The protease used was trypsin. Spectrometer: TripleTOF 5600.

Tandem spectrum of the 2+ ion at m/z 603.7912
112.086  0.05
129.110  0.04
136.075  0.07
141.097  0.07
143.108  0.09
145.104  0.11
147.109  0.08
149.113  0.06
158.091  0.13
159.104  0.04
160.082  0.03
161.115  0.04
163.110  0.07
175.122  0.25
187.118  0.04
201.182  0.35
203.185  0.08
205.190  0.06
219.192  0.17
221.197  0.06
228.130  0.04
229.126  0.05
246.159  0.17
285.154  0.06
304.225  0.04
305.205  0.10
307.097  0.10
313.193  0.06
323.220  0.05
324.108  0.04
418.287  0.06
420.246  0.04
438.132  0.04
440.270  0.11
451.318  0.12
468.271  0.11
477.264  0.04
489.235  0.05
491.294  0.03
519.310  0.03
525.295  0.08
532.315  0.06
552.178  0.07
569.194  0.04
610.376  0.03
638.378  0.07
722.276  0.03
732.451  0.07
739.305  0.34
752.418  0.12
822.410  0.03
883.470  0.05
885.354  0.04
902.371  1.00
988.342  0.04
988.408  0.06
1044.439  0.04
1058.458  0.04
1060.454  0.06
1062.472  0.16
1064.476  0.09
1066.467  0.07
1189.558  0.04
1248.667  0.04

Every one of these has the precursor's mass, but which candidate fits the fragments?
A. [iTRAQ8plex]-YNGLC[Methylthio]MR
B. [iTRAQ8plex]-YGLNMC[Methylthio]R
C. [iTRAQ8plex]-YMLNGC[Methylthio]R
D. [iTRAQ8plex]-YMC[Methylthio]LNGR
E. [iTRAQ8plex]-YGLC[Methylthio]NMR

Option B. The b and y ions that match come to 4 for A, 8 for B, 4 for C, 3 for D and 6 for E.

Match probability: 99%
Peaks accounted for: imm(R-NH3) 112.09, imm(Y) 136.08, y1-NH3 158.09, y1 175.12, int(GLN) 285.15, y3-NH3 438.13, b1 468.27, b2 525.30, y4-NH3 552.18, y4 569.19, a3 610.38, b3 638.38, y6-NH3 722.28, y6 739.31, b4 752.42, b5 883.47